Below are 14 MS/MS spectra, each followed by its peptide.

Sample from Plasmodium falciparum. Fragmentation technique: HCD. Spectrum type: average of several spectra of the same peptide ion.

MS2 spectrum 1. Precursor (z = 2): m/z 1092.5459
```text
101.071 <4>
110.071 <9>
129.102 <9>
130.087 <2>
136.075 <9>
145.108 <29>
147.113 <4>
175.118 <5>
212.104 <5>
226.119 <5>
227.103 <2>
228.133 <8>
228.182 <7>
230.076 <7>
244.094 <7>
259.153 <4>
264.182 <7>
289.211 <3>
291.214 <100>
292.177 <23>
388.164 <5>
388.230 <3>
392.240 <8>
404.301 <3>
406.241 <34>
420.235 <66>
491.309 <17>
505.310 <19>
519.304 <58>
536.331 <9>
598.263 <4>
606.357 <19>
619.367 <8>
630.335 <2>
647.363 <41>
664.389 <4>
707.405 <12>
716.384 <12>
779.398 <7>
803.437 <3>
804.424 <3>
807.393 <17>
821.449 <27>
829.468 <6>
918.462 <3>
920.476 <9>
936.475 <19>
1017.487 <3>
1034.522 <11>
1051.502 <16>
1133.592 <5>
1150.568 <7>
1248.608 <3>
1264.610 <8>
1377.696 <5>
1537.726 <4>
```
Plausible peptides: {"[iTRAQ4plex]-FQVQC[Carbamidomethyl]LNVDDNTTVDK[iTRAQ4plex]": "99%"}
Explained intensity: 85%; Backbone bonds with an ion: 15 of 15; Order taken from the database: none
Fragment matches: 291.214 y(1); 420.235 b(2); 519.304 b(3); 647.363 b(4); 406.241 y(2); 145.108 whole tag; 821.449 y(6); 292.177 b(1); 505.310 y(3); 606.357 y(4); 936.475 y(7); 807.393 b(5); 491.309 a(3); 1051.502 y(8); 707.405 y(5); 1034.522 b(7); 920.476 b(6); 1264.610 y(10); 392.240 a(2); 228.133 int QV; 619.367 a(4); 264.182 a(1); 779.398 a(5); 1150.568 y(9); 230.076 int DN; 388.164 int VQC[Carbamidomethyl]; 1133.592 b(8); 1377.696 y(11); 1537.726 y(12); 101.071 immonium Q; 803.437 y(6)-H2O; 804.424 y(6)-NH3; 388.230 y(2)-H2O; 1248.608 b(9); 1017.487 b(7)-NH3; 918.462 y(7)-H2O; 630.335 b(4)-NH3

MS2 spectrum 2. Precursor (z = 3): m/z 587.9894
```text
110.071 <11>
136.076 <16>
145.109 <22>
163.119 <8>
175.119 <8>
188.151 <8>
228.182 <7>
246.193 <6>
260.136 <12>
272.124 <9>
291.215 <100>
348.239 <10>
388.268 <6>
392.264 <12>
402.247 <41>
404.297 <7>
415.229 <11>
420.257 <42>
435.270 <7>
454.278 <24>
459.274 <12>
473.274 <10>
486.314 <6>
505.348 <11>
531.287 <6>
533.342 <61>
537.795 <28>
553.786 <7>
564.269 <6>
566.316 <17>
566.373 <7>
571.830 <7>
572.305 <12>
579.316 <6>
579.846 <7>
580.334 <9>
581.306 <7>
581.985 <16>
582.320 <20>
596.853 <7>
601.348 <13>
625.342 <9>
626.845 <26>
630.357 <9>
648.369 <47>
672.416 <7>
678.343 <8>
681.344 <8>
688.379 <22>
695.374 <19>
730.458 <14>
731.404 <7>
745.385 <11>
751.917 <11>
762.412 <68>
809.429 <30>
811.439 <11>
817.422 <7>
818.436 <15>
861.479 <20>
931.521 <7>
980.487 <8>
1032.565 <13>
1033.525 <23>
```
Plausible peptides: {"[iTRAQ4plex]-DIHK[iTRAQ4plex]YESFYK[iTRAQ4plex]": "99%"}
Explained intensity: 37%; Backbone bonds with an ion: 9 of 9; Order taken from the database: none
Fragment matches: 291.215 y(1); 537.795 b(6)^2+; 626.845 y(7)^2+; 454.278 y(2); 145.109 whole tag; 688.379 y(4); 582.320 parent-NH3^3+; 695.374 y(8)^2+; 581.985 parent-H2O^3+; 136.076 immonium Y; 601.348 y(3); 572.305 b(7)-H2O^2+; 260.136 b(1); 751.917 y(9)^2+; 110.071 immonium H; 473.274 b(5)^2+; 980.487 y(6); 817.422 y(5); 581.306 b(7)^2+

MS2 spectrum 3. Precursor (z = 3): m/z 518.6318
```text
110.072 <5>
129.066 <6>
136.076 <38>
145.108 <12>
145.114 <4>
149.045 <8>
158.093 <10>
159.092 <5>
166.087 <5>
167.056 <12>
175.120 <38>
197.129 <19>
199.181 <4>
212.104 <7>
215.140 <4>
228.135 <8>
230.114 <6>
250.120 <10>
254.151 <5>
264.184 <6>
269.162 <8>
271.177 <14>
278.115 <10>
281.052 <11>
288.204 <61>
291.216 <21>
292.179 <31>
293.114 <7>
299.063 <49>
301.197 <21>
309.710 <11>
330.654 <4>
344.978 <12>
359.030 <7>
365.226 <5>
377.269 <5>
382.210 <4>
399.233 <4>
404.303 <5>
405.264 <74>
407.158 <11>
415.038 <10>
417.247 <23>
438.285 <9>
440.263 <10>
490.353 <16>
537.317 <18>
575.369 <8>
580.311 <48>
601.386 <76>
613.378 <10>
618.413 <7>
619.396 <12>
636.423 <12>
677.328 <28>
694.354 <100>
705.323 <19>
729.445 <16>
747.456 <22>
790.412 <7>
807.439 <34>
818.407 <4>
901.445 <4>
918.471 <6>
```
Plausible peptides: {"[iTRAQ4plex]-FLLTQINYELR": "99%"}
Explained intensity: 70%; Backbone bonds with an ion: 9 of 10; Order taken from the database: L3-T4
Fragment matches: 694.354 y(5); 601.386 b(4)-H2O; 405.264 b(2); 288.204 y(2); 580.311 y(4); 136.076 immonium Y; 175.120 y(1); 807.439 y(6); 292.179 b(1); 677.328 y(5)-NH3; 417.247 y(3); 747.456 b(5); 197.129 int LT-H2O; 490.353 a(3); 729.445 b(5)-H2O; 271.177 y(2)-NH3; 619.396 b(4); 145.108 whole tag; 407.158 int NYE; 250.120 int NY-CO; 278.115 int NY; 158.093 y(1)-NH3; 228.135 int IN; 293.114 int YE; 790.412 y(6)-NH3; 212.104 int TQ-H2O; 918.471 y(7)-NH3; 230.114 int TQ; 264.184 a(1); 377.269 a(2); 399.233 y(3)-H2O; 215.140 int LT

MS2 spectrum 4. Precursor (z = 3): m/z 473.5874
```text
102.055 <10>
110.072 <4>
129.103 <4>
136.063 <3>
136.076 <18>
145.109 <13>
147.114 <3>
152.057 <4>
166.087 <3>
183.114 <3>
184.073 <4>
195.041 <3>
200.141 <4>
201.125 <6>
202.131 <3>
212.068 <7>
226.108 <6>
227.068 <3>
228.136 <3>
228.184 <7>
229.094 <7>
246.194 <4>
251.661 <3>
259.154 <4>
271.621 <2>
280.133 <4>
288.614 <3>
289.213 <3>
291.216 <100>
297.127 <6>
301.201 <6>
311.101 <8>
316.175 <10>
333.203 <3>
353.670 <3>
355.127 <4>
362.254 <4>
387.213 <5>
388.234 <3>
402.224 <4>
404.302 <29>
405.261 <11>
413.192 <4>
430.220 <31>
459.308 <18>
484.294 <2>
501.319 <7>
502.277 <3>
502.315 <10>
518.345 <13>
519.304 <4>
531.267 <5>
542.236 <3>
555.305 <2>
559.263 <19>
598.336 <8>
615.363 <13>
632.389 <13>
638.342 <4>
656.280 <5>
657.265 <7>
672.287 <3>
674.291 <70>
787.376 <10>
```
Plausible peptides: {"[iTRAQ4plex]-GNNEDINNLK[iTRAQ4plex]": "99%"}
Explained intensity: 65%; Backbone bonds with an ion: 9 of 9; Order taken from the database: none
Fragment matches: 291.216 y(1); 674.291 b(5); 430.220 b(3); 404.302 y(2); 559.263 b(4); 145.109 whole tag; 518.345 y(3); 632.389 y(4); 615.363 y(4)-NH3; 316.175 b(2); 787.376 b(6); 102.055 immonium E; 657.265 b(5)-NH3; 229.094 int NN; 501.319 y(3)-NH3; 656.280 b(5)-H2O; 531.267 a(4); 402.224 a(3); 413.192 b(3)-NH3; 200.141 int IN-CO; 228.136 int IN; 202.131 b(1); 542.236 b(4)-NH3

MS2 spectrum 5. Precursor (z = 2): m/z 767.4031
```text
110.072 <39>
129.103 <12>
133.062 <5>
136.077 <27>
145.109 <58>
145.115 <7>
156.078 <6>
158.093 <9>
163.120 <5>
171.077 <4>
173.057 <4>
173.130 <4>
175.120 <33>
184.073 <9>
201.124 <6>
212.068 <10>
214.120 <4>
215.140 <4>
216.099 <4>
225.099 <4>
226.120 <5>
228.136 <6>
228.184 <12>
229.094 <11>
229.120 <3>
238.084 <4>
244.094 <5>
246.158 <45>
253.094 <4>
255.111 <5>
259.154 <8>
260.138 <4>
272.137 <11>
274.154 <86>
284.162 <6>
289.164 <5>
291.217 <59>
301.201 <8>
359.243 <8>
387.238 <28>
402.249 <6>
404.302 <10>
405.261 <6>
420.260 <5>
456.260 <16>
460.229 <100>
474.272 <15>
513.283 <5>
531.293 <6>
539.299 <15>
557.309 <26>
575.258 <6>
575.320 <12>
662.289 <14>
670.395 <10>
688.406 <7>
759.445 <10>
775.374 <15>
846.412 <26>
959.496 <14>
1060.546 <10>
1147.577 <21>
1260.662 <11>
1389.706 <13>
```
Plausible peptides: {"[iTRAQ4plex]-EISTLALSDGNNR": "99%"}
Explained intensity: 66%; Backbone bonds with an ion: 11 of 12; Order taken from the database: G10-N11
Fragment matches: 460.229 y(4); 274.154 b(1); 145.109 whole tag; 246.158 a(1); 175.120 y(1); 387.238 b(2); 846.412 y(8); 557.309 b(4)-H2O; 1147.577 y(11); 456.260 b(3)-H2O; 474.272 b(3); 775.374 y(7); 959.496 y(9); 662.289 y(6); 575.320 b(4); 229.094 int NN; 1260.662 y(12); 272.137 y(2)-NH3; 670.395 b(5)-H2O; 1060.546 y(10); 759.445 b(6); 158.093 y(1)-NH3; 359.243 a(2); 688.406 b(5); 201.124 int IS; 575.258 y(5); 289.164 y(2); 215.140 int TL; 173.057 int DG; 173.130 int IS-CO

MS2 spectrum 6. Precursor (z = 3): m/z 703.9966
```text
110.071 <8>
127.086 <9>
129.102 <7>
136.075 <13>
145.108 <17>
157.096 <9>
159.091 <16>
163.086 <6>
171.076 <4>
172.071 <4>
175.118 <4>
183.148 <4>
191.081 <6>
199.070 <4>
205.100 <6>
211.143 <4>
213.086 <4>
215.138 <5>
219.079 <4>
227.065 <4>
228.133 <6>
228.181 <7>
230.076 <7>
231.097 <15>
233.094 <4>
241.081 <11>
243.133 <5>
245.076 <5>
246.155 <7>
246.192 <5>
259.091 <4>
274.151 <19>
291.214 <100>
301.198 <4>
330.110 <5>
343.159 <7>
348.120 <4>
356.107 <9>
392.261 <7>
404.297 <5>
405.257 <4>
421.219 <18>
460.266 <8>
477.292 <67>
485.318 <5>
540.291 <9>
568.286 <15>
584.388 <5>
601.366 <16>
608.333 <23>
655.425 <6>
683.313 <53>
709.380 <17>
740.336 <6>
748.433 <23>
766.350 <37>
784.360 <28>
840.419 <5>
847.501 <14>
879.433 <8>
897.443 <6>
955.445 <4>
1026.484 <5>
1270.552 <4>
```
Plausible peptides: {"[iTRAQ4plex]-EFFDTIEEDMTMWK[iTRAQ4plex]": "99%"}
Explained intensity: 70%; Backbone bonds with an ion: 13 of 13; Order taken from the database: none
Fragment matches: 291.214 y(1); 477.292 y(2); 683.313 b(4); 766.350 b(5)-H2O; 784.360 b(5); 608.333 y(3); 274.151 b(1); 421.219 b(2); 145.108 whole tag; 709.380 y(4); 159.091 immonium W; 231.097 int EE-CO; 568.286 b(3); 241.081 int EE-H2O; 540.291 a(3); 460.266 y(2)-NH3; 879.433 b(6)-H2O; 246.155 a(1); 897.443 b(6); 205.100 int MT-CO; 1026.484 b(7); 243.133 int IE; 215.138 int TI; 330.110 int DMT-H2O; 245.076 int ED; 840.419 y(5); 227.065 int ED-H2O; 1270.552 b(9); 259.091 int EE; 233.094 int MT; 348.120 int DMT; 955.445 y(6)

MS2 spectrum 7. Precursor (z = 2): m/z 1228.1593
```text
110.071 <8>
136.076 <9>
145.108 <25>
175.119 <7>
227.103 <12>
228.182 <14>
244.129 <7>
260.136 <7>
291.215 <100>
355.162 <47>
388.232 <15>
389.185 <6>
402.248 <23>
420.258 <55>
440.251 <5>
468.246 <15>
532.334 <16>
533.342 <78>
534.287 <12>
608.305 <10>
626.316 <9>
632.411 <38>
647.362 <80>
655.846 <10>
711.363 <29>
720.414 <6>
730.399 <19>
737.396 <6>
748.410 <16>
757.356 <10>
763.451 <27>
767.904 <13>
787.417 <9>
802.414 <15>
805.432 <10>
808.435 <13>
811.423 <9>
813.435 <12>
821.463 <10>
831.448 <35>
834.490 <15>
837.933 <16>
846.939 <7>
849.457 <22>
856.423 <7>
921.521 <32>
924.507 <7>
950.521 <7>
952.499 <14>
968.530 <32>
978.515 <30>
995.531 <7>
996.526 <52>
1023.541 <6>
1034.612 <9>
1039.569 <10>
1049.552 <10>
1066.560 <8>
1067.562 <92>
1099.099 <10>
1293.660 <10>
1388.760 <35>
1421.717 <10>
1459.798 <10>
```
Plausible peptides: {"[iTRAQ4plex]-DK[iTRAQ4plex]DTTFAPEQISAMVLEK[iTRAQ4plex]": "99%"}
Explained intensity: 84%; Backbone bonds with an ion: 16 of 17; Order taken from the database: P8-E9
Fragment matches: 291.215 y(1); 1067.562 b(7); 647.362 b(3); 533.342 y(3); 420.258 y(2); 996.526 b(6); 355.162 int PEQ; 632.411 y(4); 831.448 b(5)-H2O; 1388.760 y(11); 921.521 y(7); 968.530 a(6); 978.515 b(6)-H2O; 711.363 b(10)^2+; 763.451 y(5); 145.108 whole tag; 402.248 y(2)-H2O; 849.457 b(5); 730.399 y(12)^2+; 837.933 b(13)-H2O^2+; 748.410 b(4); 532.334 b(2); 802.414 b(12)-H2O^2+; 834.490 y(6); 468.246 int PEQI; 388.232 int K[iTRAQ4plex]D; 767.904 b(11)^2+; 227.103 int PE; 1049.552 b(7)-H2O; 1421.717 b(10); 821.463 a(5); 1293.660 b(9); 1459.798 y(12); 1039.569 a(7); 626.316 int PEQISA; 811.423 b(12)^2+; 1034.612 y(8); 260.136 b(1); 846.939 b(13)^2+; 720.414 a(4); 389.185 int SAMV

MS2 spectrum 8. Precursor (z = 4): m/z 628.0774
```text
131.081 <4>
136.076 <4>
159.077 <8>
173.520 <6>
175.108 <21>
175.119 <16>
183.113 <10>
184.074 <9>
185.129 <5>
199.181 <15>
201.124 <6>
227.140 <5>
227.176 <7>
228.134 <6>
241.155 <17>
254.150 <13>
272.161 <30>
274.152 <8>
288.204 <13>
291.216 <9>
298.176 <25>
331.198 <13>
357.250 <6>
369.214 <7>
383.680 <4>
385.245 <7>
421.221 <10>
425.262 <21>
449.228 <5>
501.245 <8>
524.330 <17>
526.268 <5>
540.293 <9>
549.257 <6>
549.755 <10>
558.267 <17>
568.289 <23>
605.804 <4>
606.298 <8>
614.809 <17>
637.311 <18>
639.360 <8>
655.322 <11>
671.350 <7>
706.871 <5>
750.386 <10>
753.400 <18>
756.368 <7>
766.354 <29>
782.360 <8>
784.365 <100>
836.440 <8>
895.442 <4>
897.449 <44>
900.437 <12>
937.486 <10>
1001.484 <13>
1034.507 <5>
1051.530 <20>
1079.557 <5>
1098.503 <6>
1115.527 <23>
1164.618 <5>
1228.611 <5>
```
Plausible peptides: {"[iTRAQ4plex]-EFFSEILSALINTM[Oxidation]NDVHLR": "99%"}
Explained intensity: 82%; Backbone bonds with an ion: 19 of 19; Order taken from the database: none
Fragment matches: 784.365 b(5); 897.449 b(6); 272.161 int LSA; 766.354 b(5)-H2O; 568.289 b(3); 1115.527 y(9); 425.262 y(3); 1051.530 y(9)-CH4SO; 753.400 y(6); 637.311 b(4)-H2O; 524.330 y(4); 558.267 y(9)^2+; 614.809 y(10)^2+; 175.119 y(1); 199.181 int IL-CO; 288.204 y(2); 1001.484 y(8); 254.150 int LSA-H2O; 900.437 y(7); 655.322 b(4); 421.221 b(2); 937.486 y(8)-CH4SO; 183.113 int LS-H2O; 549.755 y(9)-NH3^2+; 750.386 y(13)^2+; 540.293 a(3); 606.298 y(10)-NH3^2+; 159.077 int SA; 639.360 y(5); 501.245 y(8)^2+; 274.152 b(1); 836.440 y(7)-CH4SO; 756.368 a(5); 385.245 int ILSA; 227.176 int IL; 671.350 y(11)^2+; 228.134 int IN; 549.257 y(9)-H2O^2+; 1098.503 y(9)-NH3; 201.124 int LS; 1228.611 y(10); 185.129 int AL; 1079.557 b(8)-H2O; 706.871 y(12)^2+; 1164.618 y(10)-CH4SO; 526.268 y(9)-CH4SO^2+; 131.081 int SA-CO; 605.804 y(10)-H2O^2+

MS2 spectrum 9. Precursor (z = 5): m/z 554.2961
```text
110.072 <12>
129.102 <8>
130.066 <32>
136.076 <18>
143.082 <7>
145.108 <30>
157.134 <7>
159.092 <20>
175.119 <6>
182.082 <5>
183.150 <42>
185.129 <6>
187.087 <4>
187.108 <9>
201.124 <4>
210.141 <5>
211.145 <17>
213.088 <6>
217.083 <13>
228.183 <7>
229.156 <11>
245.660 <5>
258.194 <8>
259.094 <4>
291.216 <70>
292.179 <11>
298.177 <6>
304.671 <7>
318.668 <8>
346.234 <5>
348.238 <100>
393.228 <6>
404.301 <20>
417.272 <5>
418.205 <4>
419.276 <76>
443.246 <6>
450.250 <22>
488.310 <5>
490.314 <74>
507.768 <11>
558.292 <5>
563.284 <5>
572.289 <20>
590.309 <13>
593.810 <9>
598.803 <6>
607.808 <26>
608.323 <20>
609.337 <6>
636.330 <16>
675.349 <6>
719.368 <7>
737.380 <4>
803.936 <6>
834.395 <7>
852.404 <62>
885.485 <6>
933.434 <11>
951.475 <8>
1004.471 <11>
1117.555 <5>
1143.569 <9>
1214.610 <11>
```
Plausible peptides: {"[iTRAQ4plex]-FTGWTDVPLSEK[iTRAQ4plex]GEEEAIAAGK[iTRAQ4plex]": "99%"}
Explained intensity: 63%; Backbone bonds with an ion: 12 of 21; Order taken from the database: P8-L9, S10-I18
Fragment matches: 348.238 y(2); 419.276 y(3); 490.314 y(4); 291.216 y(1); 852.404 b(6); 183.150 int PL-CO; 145.108 whole tag; 450.250 b(3); 159.092 immonium W; 211.145 int PL; 636.330 b(4); 217.083 int TD; 292.179 b(1); 951.475 b(7); 157.134 int AI-CO; 143.082 int AA; 834.395 b(6)-H2O; 719.368 b(5)-H2O; 803.936 y(13)^2+; 185.129 int AI; 393.228 b(2); 298.177 int PLS; 210.141 y(3)^2+; 245.660 y(4)^2+; 259.094 int EE; 201.124 int LS; 737.380 b(5)

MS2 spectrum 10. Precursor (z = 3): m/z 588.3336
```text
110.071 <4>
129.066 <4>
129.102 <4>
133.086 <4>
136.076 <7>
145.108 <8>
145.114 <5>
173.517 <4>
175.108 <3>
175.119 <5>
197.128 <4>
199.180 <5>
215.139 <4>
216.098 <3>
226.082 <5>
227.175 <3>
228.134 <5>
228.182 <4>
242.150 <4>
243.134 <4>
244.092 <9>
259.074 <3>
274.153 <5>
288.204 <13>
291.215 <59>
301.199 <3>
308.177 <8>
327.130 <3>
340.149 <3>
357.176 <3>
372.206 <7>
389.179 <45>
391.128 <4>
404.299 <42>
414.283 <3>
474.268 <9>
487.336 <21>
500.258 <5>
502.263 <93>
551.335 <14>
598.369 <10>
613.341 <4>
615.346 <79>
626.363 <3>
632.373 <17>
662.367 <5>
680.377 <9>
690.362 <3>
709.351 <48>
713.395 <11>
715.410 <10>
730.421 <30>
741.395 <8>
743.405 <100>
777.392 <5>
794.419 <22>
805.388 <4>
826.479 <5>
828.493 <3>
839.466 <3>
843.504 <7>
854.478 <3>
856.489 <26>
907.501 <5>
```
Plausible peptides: {"[iTRAQ4plex]-EDLLQLLNEM[Oxidation]LK[iTRAQ4plex]": "99%"}
Explained intensity: 74%; Backbone bonds with an ion: 11 of 11; Order taken from the database: none
Fragment matches: 743.405 b(5); 502.263 b(3); 615.346 b(4); 291.215 y(1); 389.179 b(2); 404.299 y(2); 730.421 y(5)-CH4SO; 856.489 b(6); 794.419 y(5); 487.336 y(3)-CH4SO; 551.335 y(3); 715.410 a(5); 244.092 int NE; 680.377 y(4); 474.268 a(3); 145.108 whole tag; 843.504 y(6)-CH4SO; 228.134 int LN; 199.180 int LL-CO; 226.082 int NE-H2O; 274.153 b(1); 662.367 y(4)-H2O; 777.392 y(5)-NH3; 907.501 y(6); 242.150 int LQ; 391.128 int NEM[Oxidation]; 839.466 b(6)-NH3; 216.098 int NE-CO; 828.493 a(6); 227.175 int LL; 357.176 int LNE

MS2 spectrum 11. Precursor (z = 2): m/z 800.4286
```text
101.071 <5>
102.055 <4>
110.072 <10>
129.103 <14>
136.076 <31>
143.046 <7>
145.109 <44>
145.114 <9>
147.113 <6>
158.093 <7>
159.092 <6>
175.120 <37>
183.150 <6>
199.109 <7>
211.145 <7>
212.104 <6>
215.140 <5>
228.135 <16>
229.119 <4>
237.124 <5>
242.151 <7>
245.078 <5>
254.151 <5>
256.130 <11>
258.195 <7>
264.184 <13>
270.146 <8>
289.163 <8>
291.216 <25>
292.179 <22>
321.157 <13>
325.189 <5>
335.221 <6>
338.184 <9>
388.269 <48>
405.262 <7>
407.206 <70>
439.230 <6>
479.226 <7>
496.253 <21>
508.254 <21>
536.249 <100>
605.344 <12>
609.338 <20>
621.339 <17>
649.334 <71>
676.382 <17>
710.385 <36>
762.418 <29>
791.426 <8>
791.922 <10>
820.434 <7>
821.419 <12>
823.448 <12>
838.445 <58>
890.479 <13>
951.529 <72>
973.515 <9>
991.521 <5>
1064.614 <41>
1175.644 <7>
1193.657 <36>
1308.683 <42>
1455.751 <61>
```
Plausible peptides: {"[iTRAQ4plex]-FDELLQTLGTYR": "99%"}
Explained intensity: 73%; Backbone bonds with an ion: 11 of 11; Order taken from the database: none
Fragment matches: 536.249 b(3); 951.529 y(8); 649.334 b(4); 407.206 b(2); 838.445 y(7); 145.109 whole tag; 1308.683 y(11); 1064.614 y(9); 175.120 y(1); 710.385 y(6); 1193.657 y(10); 136.076 immonium Y; 762.418 b(5); 292.179 b(1); 496.253 y(4); 508.254 a(3); 609.338 y(5); 621.339 a(4); 264.184 a(1); 890.479 b(6); 321.157 y(2)-NH3; 821.419 y(7)-NH3; 791.922 parent-NH3^2+; 973.515 b(7)-H2O; 338.184 y(2); 791.426 parent-H2O^2+; 479.226 y(4)-NH3; 158.093 y(1)-NH3; 242.151 int LQ; 820.434 y(7)-H2O; 1175.644 y(10)-H2O; 439.230 y(3); 991.521 b(7); 245.078 int DE; 215.140 int TL; 101.071 immonium Q; 102.055 immonium E

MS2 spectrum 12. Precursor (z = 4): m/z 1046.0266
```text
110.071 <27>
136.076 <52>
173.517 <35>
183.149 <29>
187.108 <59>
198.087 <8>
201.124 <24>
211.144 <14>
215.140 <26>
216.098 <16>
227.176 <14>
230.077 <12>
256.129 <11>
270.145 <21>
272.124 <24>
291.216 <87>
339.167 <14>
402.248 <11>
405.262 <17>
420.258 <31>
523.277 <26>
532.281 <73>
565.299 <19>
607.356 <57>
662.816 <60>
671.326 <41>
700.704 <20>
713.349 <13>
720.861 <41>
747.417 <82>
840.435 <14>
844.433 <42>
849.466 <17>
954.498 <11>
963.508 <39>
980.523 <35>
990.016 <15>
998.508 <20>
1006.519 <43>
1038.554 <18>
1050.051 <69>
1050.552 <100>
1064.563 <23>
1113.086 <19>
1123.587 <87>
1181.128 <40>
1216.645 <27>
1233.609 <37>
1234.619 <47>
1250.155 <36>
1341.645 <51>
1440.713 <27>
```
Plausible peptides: {"[iTRAQ4plex]-FLENVTNTYDVIIVDSSDPIGPAETLFNQNFYEK[iTRAQ4plex]": "90%"}
Explained intensity: 31%; Backbone bonds with an ion: 9 of 33; Order taken from the database: F1-L2, E3-V5, T6-D10, I12-D18, P19-L26, F27-Q29, N30-Y32
Fragment matches: 291.216 y(1); 747.417 b(5); 136.076 immonium Y; 1341.645 b(10); 1234.619 y(8) M+1; 1006.519 y(16)^2+; 844.433 y(5); 1233.609 y(8); 420.258 y(2); 1440.713 b(11); 565.299 int PIGPAE; 405.262 b(2); 402.248 y(2)-H2O

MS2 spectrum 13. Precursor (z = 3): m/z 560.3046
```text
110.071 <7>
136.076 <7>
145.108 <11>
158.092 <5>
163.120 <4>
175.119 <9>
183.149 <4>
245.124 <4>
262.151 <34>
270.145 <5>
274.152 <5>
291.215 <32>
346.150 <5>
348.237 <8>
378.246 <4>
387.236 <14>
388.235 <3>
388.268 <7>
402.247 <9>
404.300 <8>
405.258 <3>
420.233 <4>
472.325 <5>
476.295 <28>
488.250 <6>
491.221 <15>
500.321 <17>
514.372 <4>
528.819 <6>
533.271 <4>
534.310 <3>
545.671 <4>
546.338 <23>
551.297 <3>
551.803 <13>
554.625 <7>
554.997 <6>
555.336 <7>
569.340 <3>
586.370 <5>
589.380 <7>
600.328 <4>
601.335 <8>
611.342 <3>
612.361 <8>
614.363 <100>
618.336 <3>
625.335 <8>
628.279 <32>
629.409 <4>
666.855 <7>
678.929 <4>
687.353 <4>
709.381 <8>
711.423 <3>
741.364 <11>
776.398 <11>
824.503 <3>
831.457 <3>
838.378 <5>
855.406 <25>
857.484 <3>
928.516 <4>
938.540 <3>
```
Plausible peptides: {"[iTRAQ4plex]-ELINPLNLHNDSR": "99%"}
Explained intensity: 54%; Backbone bonds with an ion: 11 of 12; Order taken from the database: N10-D11
Fragment matches: 614.363 b(4); 262.151 y(2); 628.279 y(5); 855.406 y(7); 500.321 b(3); 491.221 y(4); 387.236 b(2); 741.364 y(6); 145.108 whole tag; 175.119 y(1); 709.381 b(11)^2+; 554.625 parent-NH3^3+; 110.071 immonium H; 838.378 y(7)-NH3; 158.092 y(1)-NH3; 586.370 a(4); 274.152 b(1); 472.325 a(3); 245.124 y(2)-NH3; 533.271 y(9)^2+; 711.423 b(5); 388.235 b(2) M+1; 938.540 b(7); 824.503 b(6)

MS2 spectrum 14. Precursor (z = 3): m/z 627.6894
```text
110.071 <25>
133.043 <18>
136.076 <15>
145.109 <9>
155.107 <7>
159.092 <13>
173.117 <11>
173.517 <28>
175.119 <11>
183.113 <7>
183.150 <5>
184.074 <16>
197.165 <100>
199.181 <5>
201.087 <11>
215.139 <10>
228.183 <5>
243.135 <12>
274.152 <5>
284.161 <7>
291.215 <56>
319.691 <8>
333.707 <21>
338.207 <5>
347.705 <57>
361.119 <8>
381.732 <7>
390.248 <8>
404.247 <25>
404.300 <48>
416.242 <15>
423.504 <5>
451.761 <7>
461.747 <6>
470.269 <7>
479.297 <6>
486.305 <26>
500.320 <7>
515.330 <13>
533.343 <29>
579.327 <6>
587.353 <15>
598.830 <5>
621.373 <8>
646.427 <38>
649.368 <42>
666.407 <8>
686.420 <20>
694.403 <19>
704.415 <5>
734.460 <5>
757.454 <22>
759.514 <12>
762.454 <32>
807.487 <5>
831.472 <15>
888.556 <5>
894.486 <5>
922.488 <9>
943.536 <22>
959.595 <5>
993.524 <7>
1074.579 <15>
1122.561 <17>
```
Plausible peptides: {"[iTRAQ4plex]-EILGHLMWAVAEIVR": "99%"}
Explained intensity: 27%; Backbone bonds with an ion: 9 of 14; Order taken from the database: G4-H5, A11-V14
Fragment matches: 347.705 b(5)^2+; 404.247 b(6)^2+; 110.071 immonium H; 757.454 y(7); 943.536 y(8); 686.420 y(6); 694.403 b(5); 587.353 y(5); 1074.579 y(9); 159.092 immonium W; 175.119 y(1); 145.109 whole tag; 666.407 a(5); 500.320 b(3); 807.487 b(6); 274.152 b(1)